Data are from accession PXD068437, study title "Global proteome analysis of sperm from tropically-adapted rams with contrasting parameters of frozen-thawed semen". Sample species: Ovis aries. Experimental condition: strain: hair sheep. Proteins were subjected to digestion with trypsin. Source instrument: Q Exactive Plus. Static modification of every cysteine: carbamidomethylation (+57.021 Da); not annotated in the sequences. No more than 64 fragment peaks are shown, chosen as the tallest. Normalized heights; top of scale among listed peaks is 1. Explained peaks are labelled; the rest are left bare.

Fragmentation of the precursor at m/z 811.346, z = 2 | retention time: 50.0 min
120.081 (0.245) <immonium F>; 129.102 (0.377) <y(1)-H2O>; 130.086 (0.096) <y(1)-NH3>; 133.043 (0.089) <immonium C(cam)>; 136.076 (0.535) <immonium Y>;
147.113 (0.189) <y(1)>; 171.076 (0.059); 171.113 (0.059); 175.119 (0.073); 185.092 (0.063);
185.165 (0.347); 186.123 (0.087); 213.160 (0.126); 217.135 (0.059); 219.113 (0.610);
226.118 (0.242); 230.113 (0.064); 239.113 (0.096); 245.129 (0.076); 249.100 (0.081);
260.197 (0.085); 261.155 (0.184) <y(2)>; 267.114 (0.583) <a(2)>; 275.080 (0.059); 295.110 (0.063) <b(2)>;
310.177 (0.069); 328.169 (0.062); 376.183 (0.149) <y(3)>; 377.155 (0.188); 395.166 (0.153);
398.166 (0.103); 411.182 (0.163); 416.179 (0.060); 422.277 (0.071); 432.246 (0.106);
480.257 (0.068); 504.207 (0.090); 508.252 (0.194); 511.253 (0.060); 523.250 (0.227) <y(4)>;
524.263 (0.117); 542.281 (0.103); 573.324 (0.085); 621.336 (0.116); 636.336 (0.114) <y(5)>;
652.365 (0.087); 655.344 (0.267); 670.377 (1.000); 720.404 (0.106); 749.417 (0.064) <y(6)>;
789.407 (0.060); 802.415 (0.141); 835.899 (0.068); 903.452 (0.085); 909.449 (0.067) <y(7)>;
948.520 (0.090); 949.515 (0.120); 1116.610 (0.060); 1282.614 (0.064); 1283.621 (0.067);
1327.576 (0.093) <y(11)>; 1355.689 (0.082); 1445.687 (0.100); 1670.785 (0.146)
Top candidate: YMDSSECLLFDNK
Probability: 99%
Elemental formula: C69H104N16O25S2
Calculated mass: 1620.6800 Da
Bonds covered: 8 of 12
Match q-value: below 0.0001
Measured neutral mass: 1620.677 Da
Residues whose order the peaks leave open: Y1-M2, D3-E6